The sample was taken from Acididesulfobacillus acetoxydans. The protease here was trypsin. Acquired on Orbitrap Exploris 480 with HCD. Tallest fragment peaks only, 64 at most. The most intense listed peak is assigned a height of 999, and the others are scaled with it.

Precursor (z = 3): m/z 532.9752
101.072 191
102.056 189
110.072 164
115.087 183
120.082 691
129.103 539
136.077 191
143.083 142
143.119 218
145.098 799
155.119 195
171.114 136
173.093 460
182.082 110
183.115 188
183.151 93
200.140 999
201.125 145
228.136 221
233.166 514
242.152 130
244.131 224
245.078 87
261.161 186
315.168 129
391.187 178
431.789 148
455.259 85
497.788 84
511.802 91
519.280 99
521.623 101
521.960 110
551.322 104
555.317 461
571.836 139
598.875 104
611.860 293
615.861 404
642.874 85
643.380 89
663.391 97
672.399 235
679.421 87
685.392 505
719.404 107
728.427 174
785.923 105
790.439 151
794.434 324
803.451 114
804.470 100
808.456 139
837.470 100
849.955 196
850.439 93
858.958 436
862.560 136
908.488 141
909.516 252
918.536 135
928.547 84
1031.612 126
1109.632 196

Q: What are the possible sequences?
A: NIFISLTEKKAGLY (firm)

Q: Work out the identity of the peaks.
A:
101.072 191 ?
102.056 189 immonium E
110.072 164 ?
115.087 183 ?
120.082 691 immonium F
129.103 539 ?
136.077 191 immonium Y
143.083 142 ?
143.119 218 ?
145.098 799 ?
155.119 195 ?
171.114 136 ?
173.093 460 ?
182.082 110 y1
183.115 188 ?
183.151 93 ?
200.140 999 a2
201.125 145 ?
228.136 221 b2
233.166 514 ?
242.152 130 int(AGL)
244.131 224 ?
245.078 87 ?
261.161 186 ?
315.168 129 ?
391.187 178 ?
431.789 148 ?
455.259 85 y8++
497.788 84 ?
511.802 91 y9++
519.280 99 ?
521.623 101 ?
521.960 110 ?
551.322 104 y5
555.317 461 y10++
571.836 139 ?
598.875 104 ?
611.860 293 y11++
615.861 404 ?
642.874 85 b12-H2O++
643.380 89 b12-H2O++ M+1
663.391 97 ?
672.399 235 ?
679.421 87 y6
685.392 505 y12++
719.404 107 ?
728.427 174 ?
785.923 105 ?
790.439 151 ?
794.434 324 ?
803.451 114 ?
804.470 100 ?
808.456 139 y7
837.470 100 ?
849.955 196 ?
850.439 93 ?
858.958 436 ?
862.560 136 ?
908.488 141 ?
909.516 252 y8
918.536 135 ?
928.547 84 ?
1031.612 126 ?
1109.632 196 y10
Apparently also in the isolation window: TAAAVEDELAQLKASLKKDE (4+, m/z 533.29): b2 173.093, b3 244.131, b4 315.168, y3 391.187, y4 519.280, y7 790.439, y8 918.536, y9 1031.612